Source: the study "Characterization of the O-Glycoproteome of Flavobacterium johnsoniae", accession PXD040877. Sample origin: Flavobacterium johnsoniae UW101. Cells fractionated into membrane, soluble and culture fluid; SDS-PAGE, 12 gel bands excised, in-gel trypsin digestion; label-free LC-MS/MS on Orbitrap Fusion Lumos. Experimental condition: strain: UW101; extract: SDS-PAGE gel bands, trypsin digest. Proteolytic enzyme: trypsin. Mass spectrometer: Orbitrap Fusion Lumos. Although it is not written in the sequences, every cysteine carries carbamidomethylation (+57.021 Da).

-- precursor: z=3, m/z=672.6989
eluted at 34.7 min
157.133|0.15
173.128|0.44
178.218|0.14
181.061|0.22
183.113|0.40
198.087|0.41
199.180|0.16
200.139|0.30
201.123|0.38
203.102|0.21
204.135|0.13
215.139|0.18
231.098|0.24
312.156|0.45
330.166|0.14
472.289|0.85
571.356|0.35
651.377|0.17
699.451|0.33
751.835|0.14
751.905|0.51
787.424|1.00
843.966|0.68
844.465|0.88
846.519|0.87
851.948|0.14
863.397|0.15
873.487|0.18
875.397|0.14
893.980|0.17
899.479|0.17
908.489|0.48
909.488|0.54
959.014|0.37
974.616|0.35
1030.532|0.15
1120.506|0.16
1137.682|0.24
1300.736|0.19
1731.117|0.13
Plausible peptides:
  VTELASDYYKFKVPSLR - 99%
Chemical formula: C94H146N22O27 | Calculated monoisotopic mass: 2015.0728 Da | Matched intensity: 72% | Protein match: Cytochrome-c peroxidase (Fjoh_5007, A5F9V9) | Protein positions: 254-270 | Taxon: Flavobacterium johnsoniae | Measured neutral mass: 2015.075 Da | Residues whose order the peaks leave open: S6-D7, P14-R17
Assignments:
* 472.29 = y4
* 571.36 = y5
* 699.45 = y6
* 846.52 = y7
* 974.62 = y8
* 1137.68 = y9
* 1300.74 = y10
* 751.91 = y12^2
* 787.42 = y13^2
* 843.97 = y14^2
* 908.49 = y15^2
* 959.01 = y16^2
* 201.12 = b2
* 330.17 = b3
* 899.48 = y15-18^2
* 183.11 = b2-18
* 312.16 = b3-18
* 173.13 = a2
* 203.10 = int(TE-28)
* 231.10 = int(TE)
* 844.47 = y14^2 13C